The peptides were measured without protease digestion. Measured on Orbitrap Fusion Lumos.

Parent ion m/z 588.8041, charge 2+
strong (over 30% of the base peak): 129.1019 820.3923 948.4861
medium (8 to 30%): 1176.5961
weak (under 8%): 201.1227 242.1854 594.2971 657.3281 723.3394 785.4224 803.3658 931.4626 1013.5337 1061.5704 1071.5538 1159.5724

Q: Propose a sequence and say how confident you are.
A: DIKPEQQRY
Confidence in the match: 99%

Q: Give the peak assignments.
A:
201.12: a2
242.19: int IK
594.30: y4
723.34: y5
803.37: y6-NH3
820.39: y6
931.46: y7-NH3
948.49: y7
1061.57: y8
1176.60: prec

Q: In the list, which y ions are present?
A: y4, y5, y6, y7 and y8.

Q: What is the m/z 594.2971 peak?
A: The peak at m/z 594.2971 is y4: the last 4 residues (QQRY), charge 1+.

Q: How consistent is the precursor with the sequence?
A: We calculate m/z 588.8040, so the error is +0.1 ppm.